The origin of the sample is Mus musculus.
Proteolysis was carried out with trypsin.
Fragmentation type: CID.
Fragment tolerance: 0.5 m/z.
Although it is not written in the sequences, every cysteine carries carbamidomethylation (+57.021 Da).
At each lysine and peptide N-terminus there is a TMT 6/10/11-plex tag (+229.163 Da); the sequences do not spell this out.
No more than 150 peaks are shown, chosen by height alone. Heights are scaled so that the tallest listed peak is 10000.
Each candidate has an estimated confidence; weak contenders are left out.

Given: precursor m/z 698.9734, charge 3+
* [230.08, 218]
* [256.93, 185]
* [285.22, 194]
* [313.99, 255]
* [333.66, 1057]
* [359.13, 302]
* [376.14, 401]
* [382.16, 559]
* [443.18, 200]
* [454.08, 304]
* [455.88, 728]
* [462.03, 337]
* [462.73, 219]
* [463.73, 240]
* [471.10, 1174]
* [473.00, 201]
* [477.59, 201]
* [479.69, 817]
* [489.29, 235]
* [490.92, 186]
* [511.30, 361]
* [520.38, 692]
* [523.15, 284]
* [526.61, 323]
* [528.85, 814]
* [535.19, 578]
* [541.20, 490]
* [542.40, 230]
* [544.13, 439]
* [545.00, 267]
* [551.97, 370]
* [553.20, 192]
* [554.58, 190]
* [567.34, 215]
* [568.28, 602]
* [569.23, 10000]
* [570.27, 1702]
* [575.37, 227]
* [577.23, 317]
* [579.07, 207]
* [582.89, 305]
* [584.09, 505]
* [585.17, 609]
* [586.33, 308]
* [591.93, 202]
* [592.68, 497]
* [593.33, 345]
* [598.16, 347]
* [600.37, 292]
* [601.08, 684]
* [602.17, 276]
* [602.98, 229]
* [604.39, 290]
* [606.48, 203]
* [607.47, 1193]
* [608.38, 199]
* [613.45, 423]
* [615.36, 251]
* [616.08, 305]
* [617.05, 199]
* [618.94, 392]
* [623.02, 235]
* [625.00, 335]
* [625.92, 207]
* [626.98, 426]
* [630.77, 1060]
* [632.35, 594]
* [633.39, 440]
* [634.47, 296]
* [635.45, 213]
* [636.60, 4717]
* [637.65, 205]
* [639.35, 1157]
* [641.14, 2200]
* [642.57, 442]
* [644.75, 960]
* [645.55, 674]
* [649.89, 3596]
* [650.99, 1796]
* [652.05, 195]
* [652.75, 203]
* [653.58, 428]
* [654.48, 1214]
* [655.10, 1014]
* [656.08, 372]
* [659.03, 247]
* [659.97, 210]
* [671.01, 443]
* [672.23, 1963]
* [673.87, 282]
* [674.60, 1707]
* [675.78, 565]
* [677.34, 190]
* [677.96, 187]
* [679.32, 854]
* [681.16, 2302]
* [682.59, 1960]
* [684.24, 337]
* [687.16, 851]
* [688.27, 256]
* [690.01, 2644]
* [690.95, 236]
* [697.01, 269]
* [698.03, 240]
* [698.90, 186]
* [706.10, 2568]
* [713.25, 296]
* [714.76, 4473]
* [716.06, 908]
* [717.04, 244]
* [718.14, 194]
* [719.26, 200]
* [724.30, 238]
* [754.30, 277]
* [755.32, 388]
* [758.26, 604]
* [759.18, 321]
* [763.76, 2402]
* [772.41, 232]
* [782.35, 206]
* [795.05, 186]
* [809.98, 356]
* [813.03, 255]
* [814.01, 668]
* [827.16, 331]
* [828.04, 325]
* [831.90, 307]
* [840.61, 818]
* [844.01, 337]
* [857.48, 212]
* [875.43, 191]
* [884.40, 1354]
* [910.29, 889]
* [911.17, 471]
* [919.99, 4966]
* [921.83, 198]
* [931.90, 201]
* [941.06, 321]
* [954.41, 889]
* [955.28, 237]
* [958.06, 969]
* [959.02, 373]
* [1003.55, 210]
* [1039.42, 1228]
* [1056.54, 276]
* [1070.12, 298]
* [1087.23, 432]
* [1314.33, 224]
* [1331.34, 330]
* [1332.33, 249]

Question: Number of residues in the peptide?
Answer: Peptide length = 16 residues.

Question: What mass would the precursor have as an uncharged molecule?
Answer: The calculation (m/z − 1.00728) × 3 returns 2093.898 Da.

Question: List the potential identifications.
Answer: EPLPPFENQDM[Oxidation]HSAS[Phospho]A
Assignment confidence: 0.98

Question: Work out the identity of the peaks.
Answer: 230.08 is y3-98, 333.66 is b4(2+), 359.13 is b1, 454.08 is y5-98, 479.69 is y9-98(2+), 528.85 is y9(2+), 569.23 is b3, 570.27 is b3 isotope, 601.08 is y6-98, 602.17 is y6-98 isotope, 641.14 is b9(2+), 681.16 is y6-18, 690.01 is b10-18(2+), 714.76 is y13-98(2+) or y12(2+), 716.06 is y7-98, 717.04 is y7-98 isotope, 763.76 is y13(2+), 884.40 is b13(2+), 910.29 is b6, 911.17 is b6 isotope, 919.99 is b14(2+), 954.41 is b15-98(2+), 1039.42 is b7

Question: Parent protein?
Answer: Phosphatidate phosphatase LPIN1 (Lpin1, Q91ZP3), residues 909 to 924.

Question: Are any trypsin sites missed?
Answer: No site was missed.

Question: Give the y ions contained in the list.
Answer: y9 and y13.

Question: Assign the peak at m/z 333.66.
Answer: m/z 333.66 represents b4(2+), namely the first 4 residues (EPLP), charge 2+.